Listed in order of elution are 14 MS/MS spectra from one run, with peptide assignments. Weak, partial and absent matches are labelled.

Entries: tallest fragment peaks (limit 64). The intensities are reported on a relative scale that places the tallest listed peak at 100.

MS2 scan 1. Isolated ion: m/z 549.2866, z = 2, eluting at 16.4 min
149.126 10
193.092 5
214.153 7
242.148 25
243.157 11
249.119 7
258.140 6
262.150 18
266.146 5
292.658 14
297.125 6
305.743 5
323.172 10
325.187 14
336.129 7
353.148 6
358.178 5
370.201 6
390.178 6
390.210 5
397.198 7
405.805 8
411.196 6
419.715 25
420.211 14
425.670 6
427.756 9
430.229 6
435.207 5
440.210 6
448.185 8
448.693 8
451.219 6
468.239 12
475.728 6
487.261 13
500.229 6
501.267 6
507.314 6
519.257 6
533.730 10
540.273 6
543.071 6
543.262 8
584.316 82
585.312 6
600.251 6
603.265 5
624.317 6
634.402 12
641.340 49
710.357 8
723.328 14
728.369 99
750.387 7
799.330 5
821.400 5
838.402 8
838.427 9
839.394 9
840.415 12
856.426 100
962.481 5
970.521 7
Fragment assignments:
y2: 262.150
y3: 390.210
y4: 487.261
y5: 584.316
y5 2+: 292.658
y6: 641.340
y7: 728.369
y8: 856.426
b2: 242.148
y6-NH3: 624.317
y7-H2O: 710.357
y8-H2O: 838.427
y8-NH3: 839.394
y8-H2O 2+: 419.715
y8-NH3 2+: 420.211
b4-NH3: 440.210
a2: 214.153
p-H2O 2+: 540.273
PPQ internal: 323.172
Potential peptides:
1) (cam)-ALQSGPPQSR, probability 70%
2) other, probability 30%
Precursor neutral mass: 1096.559 Da

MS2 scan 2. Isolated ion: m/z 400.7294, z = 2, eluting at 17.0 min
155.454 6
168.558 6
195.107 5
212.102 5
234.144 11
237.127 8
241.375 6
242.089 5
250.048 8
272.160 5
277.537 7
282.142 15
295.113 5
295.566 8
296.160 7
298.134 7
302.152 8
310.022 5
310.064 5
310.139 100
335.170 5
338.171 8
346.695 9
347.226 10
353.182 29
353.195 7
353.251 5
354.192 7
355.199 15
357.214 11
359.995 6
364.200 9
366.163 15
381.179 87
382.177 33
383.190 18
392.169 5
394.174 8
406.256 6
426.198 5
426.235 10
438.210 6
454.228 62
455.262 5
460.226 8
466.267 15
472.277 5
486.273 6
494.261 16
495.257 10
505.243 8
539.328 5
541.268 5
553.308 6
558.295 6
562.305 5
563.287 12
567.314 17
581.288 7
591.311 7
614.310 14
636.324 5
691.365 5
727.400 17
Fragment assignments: nothing assigned
Potential peptides: not identified
Precursor neutral mass: 799.444 Da

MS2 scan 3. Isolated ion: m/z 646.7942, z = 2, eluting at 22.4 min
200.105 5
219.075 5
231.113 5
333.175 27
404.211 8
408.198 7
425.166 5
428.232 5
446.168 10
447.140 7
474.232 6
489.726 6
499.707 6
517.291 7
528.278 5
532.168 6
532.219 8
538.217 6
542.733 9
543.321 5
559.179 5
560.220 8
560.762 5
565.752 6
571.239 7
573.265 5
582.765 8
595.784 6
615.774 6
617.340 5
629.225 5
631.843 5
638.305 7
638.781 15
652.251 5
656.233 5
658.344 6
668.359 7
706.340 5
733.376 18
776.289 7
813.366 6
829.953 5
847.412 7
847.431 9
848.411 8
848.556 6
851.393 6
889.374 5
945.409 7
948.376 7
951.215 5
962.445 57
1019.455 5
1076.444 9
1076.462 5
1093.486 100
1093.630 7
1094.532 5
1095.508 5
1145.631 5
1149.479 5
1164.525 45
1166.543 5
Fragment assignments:
y3: 333.175
y4: 404.211
y5: 517.291
y7: 733.376
y8: 847.412
y9: 962.445
y10: 1093.486
y11: 1164.525
y11 2+: 582.765
b2: 200.105
b4: 446.168
b5: 560.220
b7: 776.289
b8: 889.374
y9-NH3: 945.409
y10-NH3: 1076.462
b6-H2O: 629.225
a5: 532.219
Potential peptides:
1) (cam)-AAMDNSEIAGEK, probability 85%
2) other, probability 15%
Bonds covered: 8 of 11 | Precursor neutral mass: 1291.574 Da

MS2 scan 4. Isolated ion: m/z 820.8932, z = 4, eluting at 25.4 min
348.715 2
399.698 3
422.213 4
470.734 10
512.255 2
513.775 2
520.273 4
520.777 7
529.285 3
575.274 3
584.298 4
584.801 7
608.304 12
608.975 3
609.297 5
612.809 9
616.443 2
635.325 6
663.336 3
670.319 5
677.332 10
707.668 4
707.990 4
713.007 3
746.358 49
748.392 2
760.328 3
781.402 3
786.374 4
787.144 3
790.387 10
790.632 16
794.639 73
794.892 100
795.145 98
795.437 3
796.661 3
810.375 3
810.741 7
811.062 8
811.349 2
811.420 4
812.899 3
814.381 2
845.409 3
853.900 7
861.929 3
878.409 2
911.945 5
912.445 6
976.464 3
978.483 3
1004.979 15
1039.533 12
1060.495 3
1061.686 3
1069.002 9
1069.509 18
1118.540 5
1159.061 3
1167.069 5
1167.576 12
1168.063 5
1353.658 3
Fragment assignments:
y9 2+: 513.775
y12 2+: 663.336
b6: 746.358
b7 2+: 422.213
b8 2+: 470.734
b9: 1039.533
b9 2+: 520.273
b10: 1167.576
b10 2+: 584.298
b11 2+: 612.809
b12: 1353.658
b12 2+: 677.332
Potential peptides:
1) RPQYSNPPVQGEVMEGADNQGAGE(cam)QGRPVR, probability 25%
2) RPQYSNPPVQGEVM(cam)EGADNQGAGEQGRPVR, probability 5%
3) other, probability 70%
Precursor neutral mass: 3279.544 Da

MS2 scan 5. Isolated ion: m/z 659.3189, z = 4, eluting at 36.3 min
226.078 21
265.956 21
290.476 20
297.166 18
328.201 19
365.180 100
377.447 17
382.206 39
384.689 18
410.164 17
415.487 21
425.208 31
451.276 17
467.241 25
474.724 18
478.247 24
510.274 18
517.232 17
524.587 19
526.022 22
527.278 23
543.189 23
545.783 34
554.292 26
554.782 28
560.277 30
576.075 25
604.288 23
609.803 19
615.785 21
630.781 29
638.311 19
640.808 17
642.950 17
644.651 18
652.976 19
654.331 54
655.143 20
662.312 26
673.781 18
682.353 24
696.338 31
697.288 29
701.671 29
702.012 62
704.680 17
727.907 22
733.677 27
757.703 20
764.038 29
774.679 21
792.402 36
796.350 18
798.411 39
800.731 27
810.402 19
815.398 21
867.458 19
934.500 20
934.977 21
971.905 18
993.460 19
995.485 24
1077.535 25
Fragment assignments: nothing assigned
Potential peptides: no peptide assigned
Precursor neutral mass: 2633.246 Da

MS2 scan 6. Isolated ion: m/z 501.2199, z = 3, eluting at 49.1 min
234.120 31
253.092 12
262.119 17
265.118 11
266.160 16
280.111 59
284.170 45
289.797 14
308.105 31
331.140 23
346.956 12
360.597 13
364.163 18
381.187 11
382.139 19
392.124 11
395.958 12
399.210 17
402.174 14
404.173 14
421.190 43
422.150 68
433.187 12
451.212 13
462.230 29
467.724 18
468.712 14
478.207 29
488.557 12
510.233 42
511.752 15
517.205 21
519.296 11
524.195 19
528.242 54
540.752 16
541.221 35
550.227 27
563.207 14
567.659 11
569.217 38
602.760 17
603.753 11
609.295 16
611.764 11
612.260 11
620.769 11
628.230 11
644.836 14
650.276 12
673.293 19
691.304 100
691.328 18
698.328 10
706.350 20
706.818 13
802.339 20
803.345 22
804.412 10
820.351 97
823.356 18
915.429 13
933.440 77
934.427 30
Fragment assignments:
y2: 284.170
y4: 528.242
y5: 691.304
y6: 820.351
y7: 933.440
y8 2+: 540.752
y9 2+: 620.769
b2: 262.119
b3: 422.150
b4: 569.217
y2-H2O: 266.160
y3-H2O: 381.187
y4-H2O: 510.233
y5-H2O: 673.293
y6-H2O: 802.339
y7-H2O: 915.429
y9-H2O 2+: 611.764
y9-NH3 2+: 612.260
a2: 234.120
a4: 541.221
DH internal: 253.092
FC(cam)-CO internal: 280.111
FC(cam) internal: 308.105
C(cam)FL internal: 421.190
Potential peptides:
1) (cam)-GFC(cam)FLEYEDHK, probability 75%
2) other, probability 25%
Precursor neutral mass: 1500.638 Da

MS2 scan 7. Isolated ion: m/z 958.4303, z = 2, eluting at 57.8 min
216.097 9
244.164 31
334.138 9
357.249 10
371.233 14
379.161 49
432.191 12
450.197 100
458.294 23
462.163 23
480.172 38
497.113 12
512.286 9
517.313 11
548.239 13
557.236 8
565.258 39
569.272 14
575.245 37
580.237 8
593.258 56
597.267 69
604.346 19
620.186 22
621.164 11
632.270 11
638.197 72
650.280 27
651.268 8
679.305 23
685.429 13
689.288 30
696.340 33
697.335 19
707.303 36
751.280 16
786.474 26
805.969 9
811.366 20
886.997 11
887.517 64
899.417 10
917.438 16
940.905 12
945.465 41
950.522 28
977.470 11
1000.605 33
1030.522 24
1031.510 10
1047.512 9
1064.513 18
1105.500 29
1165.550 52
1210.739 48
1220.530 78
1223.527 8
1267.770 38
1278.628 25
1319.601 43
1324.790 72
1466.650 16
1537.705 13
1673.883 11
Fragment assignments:
y4: 517.313
y5: 604.346
y8: 945.465
y9: 1105.500
y10: 1220.530
y11: 1319.601
y12: 1466.650
y13: 1537.705
b2: 216.097
b3: 379.161
b4: 450.197
b5: 597.267
b6: 696.340
b7: 811.366
b4-H2O: 432.191
a5: 569.272
Potential peptides:
1) (cam)-TGYAFVDC(cam)PDESWALK, probability 65%
2) other, probability 35%
Precursor neutral mass: 1914.846 Da

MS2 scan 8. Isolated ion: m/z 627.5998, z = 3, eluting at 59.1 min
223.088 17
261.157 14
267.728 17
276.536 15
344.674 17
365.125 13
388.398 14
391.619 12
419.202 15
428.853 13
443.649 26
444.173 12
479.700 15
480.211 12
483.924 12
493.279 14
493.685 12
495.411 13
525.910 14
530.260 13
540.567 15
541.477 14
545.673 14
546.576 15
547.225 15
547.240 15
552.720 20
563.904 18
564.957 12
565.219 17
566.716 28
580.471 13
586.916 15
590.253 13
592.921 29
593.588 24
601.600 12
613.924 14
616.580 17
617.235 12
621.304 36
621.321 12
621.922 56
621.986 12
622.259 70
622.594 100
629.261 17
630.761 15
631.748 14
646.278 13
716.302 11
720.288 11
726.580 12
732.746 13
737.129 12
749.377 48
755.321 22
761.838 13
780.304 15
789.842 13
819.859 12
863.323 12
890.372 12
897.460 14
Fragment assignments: nothing assigned
Potential peptides: unknown
Precursor neutral mass: 1879.778 Da

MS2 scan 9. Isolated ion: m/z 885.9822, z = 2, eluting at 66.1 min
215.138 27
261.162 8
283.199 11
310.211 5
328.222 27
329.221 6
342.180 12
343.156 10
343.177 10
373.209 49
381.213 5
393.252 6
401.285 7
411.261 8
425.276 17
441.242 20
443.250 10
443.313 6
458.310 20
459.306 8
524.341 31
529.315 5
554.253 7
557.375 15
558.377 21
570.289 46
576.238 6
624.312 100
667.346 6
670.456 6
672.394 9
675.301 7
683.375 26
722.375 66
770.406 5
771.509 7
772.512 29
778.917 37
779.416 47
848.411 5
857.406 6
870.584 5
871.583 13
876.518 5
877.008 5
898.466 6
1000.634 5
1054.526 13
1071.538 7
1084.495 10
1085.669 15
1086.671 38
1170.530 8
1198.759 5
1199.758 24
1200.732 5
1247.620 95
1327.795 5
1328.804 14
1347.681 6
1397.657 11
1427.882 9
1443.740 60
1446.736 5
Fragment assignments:
y3: 373.209
y6: 672.394
y11: 1247.620
y11 2+: 624.312
y13: 1443.740
y13 2+: 722.375
y14 2+: 778.917
b2: 215.138
b3: 328.222
b4: 425.276
b5: 524.341
b3-H2O: 310.211
PVPS internal: 381.213
PSFEDV internal: 675.301
y14 2+ 13C: 779.416
Potential peptides:
1) TLLPVPSFEDVSIPEK, probability 90%
Bonds covered: 6 of 15 | Precursor neutral mass: 1769.950 Da

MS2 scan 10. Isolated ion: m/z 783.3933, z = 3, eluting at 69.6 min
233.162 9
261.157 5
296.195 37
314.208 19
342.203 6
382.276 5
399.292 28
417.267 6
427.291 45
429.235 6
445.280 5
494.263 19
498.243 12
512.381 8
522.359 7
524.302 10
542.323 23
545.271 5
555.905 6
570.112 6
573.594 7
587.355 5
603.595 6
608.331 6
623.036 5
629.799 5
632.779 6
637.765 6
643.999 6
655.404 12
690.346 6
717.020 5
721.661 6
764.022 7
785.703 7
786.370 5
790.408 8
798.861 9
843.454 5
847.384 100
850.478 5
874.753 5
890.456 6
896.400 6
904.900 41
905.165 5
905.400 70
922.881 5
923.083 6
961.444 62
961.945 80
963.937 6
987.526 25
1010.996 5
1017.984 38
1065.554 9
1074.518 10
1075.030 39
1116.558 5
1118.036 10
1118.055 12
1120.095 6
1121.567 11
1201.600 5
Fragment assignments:
y3: 498.243
y13 2+: 798.861
y14 2+: 847.384
y15 2+: 904.900
y16 2+: 961.444
y17 2+: 1017.984
y18 2+: 1074.518
y19 2+: 1118.036
b3: 314.208
b4: 427.291
b6: 655.404
b3-H2O: 296.195
b5-H2O: 522.359
LLD internal: 342.203
y15 2+ 13C: 905.400
y16 2+ 13C: 961.945
Potential peptides:
1) ISLLLDPGSFVESDMFVEH(cam)R, probability 30%
2) ISLLLDPGSFVESDMFVE(cam)HR, probability 5%
3) other, probability 65%
Precursor neutral mass: 2347.158 Da

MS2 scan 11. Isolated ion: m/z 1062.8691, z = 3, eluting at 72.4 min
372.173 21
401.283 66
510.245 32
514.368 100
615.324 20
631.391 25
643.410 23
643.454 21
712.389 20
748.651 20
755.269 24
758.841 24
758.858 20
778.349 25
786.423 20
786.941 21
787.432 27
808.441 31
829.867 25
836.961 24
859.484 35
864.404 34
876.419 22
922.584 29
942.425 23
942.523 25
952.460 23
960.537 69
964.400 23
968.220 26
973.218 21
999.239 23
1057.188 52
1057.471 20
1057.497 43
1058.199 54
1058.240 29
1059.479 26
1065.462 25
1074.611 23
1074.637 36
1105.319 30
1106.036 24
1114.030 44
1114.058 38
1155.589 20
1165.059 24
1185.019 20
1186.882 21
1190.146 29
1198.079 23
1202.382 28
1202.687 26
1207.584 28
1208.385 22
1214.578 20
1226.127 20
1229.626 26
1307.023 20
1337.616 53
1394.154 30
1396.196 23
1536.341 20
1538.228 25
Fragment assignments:
y3: 401.283
y4: 514.368
y5: 643.410
y7: 859.484
y8: 960.537
y13 2+: 786.941
b14 2+: 864.404
b17 2+: 1057.497
b18 2+: 1114.030
y8-H2O: 942.523
b6-H2O 2+: 372.173
p-NH3 3+: 1057.188
Potential peptides:
1) (cam)-SSRPEFDWQDPLVLEEQLTTDEILIR, probability 35%
2) other, probability 65%
Precursor neutral mass: 3185.585 Da

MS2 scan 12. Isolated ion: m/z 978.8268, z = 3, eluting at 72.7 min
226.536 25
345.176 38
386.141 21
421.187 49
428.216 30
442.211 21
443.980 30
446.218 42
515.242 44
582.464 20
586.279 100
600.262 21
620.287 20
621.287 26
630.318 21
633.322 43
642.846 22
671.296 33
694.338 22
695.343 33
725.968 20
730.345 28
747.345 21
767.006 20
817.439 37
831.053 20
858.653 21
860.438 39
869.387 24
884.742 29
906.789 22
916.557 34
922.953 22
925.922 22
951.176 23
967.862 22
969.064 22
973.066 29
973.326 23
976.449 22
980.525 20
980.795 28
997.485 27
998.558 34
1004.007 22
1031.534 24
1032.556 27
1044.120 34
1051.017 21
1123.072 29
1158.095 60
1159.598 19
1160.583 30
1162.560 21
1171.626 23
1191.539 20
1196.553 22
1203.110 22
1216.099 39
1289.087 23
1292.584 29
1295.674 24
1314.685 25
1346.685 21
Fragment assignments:
y5: 633.322
y7: 817.439
y9: 1031.534
y10: 1160.583
b3: 345.176
b4: 446.218
b12: 1191.539
b13: 1292.584
b4-H2O: 428.216
b5-H2O: 515.242
b6-H2O: 586.279
b8-H2O: 730.345
Potential peptides:
1) (cam)-SVTTSASGSENLTLIQQEVDALEELSR, probability 40%
2) other, probability 60%
Precursor neutral mass: 2933.459 Da

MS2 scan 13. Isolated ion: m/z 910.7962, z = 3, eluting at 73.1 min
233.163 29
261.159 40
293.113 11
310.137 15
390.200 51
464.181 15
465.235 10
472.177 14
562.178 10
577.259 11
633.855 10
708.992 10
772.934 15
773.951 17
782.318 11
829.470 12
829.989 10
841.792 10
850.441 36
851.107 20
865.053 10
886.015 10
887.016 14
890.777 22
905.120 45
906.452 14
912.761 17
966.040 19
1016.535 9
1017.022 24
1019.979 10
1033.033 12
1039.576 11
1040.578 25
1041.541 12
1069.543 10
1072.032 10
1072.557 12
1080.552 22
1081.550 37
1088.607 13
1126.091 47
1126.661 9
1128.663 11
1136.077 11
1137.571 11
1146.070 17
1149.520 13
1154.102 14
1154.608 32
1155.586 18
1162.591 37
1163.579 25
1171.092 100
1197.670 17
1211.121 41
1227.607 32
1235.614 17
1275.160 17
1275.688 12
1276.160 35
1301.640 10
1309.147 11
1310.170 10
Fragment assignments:
y2: 310.137
y20 2+: 1171.092
y21 2+: 1235.614
y22 2+: 1309.147
b2: 261.159
b3: 390.200
b10: 1197.670
b13 2+: 772.934
b14 2+: 829.470
b15 2+: 886.015
b16 2+: 966.040
b17 2+: 1039.576
b20 2+: 1154.102
b21 2+: 1211.121
b22 2+: 1275.160
y2-NH3: 293.113
y4-NH3: 464.181
y7-H2O: 782.318
y20-NH3 2+: 1162.591
a2: 233.163
p-NH3 3+: 905.120
b20 2+ 13C: 1154.608
Potential peptides:
1) LFEPYVVHVLPHLLLC(cam)FGDGNQY, probability 99%
Bonds covered: 12 of 22 | Precursor neutral mass: 2729.367 Da

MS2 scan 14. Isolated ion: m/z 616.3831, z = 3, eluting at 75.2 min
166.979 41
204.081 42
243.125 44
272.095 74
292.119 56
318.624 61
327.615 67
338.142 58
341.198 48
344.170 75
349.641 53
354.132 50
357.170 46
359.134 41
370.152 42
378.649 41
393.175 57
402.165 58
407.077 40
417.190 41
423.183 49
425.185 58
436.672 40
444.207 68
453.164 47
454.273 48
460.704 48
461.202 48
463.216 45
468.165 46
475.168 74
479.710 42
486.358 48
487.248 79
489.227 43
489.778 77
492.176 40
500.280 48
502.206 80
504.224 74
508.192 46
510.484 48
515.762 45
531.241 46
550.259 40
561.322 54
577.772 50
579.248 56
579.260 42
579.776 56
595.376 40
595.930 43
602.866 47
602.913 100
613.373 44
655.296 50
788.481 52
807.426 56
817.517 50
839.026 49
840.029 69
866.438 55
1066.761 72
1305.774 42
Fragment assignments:
y4: 486.358
y10: 1066.761
y15 2+: 788.481
y16 2+: 839.026
b4: 444.207
Potential peptides:
1) (cam)-LTGDLSHLAAIVILLLK, probability 25%
2) other, probability 75%
Precursor neutral mass: 1846.127 Da

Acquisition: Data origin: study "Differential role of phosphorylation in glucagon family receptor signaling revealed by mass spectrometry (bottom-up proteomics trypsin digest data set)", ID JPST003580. Sample source (organism): Homo sapiens. Sample details: strain: FreeStyle 293-F; material: cells; treatment: biotinylated GCGR agonist; dose: 1 µM; time: 10 min. Digestion protease: trypsin.